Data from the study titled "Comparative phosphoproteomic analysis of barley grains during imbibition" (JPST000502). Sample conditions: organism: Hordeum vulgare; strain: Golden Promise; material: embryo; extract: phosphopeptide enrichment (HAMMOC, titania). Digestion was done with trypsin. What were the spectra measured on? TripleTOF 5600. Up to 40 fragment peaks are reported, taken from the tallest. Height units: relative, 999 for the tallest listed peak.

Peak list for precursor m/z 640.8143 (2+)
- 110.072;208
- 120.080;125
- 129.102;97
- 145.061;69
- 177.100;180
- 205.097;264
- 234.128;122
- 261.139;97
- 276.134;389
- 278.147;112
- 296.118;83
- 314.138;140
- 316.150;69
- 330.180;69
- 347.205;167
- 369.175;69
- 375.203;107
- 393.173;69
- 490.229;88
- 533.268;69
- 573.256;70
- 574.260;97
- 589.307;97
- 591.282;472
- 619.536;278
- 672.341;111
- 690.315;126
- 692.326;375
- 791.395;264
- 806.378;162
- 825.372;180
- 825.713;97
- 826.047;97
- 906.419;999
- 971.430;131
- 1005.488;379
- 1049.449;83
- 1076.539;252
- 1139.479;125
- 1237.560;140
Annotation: 120.08 -> imm(F), 129.10 -> y1-18, 177.10 -> a2, 205.10 -> b2, 276.13 -> b3, 316.15 -> int. DVT, 347.21 -> a4, 375.20 -> b4, 393.17 -> y3, 490.23 -> b5, 574.26 -> y5-17, 589.31 -> b6, 591.28 -> y5, 672.34 -> b7-18, 692.33 -> y6, 791.40 -> y7, 906.42 -> y8, 1005.49 -> y9, 1076.54 -> y10
Candidates, best first:
- GFAVDVTPTDMK | secure
Calculated monoisotopic mass: 1279.6118 Da
Error: +1.7 ppm
Share of listed intensity explained: 65%
Bonds covered: 7 of 11
Precursor neutral mass: 1279.614 Da